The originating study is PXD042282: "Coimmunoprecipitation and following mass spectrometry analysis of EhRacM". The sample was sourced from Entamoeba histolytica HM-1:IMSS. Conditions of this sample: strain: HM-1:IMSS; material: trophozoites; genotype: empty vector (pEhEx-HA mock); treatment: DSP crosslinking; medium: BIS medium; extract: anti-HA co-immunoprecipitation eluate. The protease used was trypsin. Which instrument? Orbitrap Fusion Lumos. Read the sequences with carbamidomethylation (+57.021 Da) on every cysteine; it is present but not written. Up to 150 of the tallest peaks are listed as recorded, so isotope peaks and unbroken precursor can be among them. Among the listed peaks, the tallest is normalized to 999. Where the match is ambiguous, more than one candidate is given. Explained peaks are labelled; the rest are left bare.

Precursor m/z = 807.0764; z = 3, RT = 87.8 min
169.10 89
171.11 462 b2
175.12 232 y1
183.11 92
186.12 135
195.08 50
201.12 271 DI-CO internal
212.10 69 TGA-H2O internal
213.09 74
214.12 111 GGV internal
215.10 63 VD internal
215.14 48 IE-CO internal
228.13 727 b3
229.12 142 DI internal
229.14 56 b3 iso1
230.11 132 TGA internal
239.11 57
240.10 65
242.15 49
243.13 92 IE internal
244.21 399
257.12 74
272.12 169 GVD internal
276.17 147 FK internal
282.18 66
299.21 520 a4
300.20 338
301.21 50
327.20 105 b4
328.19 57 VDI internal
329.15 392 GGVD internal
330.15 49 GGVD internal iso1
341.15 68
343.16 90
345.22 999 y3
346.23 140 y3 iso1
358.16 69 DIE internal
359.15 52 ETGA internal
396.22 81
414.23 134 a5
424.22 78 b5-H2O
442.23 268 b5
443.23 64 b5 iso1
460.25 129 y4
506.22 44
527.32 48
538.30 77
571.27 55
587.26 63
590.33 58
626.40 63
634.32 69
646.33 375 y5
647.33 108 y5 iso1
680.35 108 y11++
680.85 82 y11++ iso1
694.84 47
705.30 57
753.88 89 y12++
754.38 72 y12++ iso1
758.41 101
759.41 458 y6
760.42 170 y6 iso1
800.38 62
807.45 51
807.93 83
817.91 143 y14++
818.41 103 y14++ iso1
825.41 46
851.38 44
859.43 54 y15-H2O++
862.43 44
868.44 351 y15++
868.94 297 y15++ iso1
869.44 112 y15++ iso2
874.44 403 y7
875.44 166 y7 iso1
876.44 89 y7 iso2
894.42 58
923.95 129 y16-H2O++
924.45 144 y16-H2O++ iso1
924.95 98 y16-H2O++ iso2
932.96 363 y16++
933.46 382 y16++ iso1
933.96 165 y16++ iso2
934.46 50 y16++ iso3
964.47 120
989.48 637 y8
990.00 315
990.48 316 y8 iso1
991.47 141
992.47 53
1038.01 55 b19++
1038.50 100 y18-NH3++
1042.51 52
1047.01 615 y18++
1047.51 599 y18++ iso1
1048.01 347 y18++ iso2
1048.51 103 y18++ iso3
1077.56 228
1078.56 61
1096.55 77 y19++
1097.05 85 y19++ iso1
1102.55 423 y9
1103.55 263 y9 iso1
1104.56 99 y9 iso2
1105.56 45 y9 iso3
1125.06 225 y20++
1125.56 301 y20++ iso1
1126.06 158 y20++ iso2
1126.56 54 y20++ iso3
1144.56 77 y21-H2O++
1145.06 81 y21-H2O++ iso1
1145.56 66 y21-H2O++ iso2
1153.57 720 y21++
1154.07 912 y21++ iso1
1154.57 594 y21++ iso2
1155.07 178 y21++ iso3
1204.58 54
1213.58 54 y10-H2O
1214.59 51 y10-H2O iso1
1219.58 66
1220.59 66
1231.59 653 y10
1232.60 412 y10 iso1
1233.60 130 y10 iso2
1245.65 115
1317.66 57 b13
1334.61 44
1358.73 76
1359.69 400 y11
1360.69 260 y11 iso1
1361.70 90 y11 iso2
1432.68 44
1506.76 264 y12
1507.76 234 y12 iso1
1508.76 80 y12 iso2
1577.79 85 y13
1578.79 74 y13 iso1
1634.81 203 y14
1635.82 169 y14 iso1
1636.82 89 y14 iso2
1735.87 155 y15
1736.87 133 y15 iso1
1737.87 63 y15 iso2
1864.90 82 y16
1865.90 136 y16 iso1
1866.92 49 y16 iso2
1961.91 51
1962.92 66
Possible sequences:
#1 IGGVDIETGAFKEIDDIWDGIR [secure, 99%]
Modified residues: none | Theoretical neutral mass: 2418.2067 Da | Cleavages seen: 20 of 21 | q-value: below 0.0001 | Neutral mass: 2418.207 Da | Residues whose order the peaks leave open: G20-I21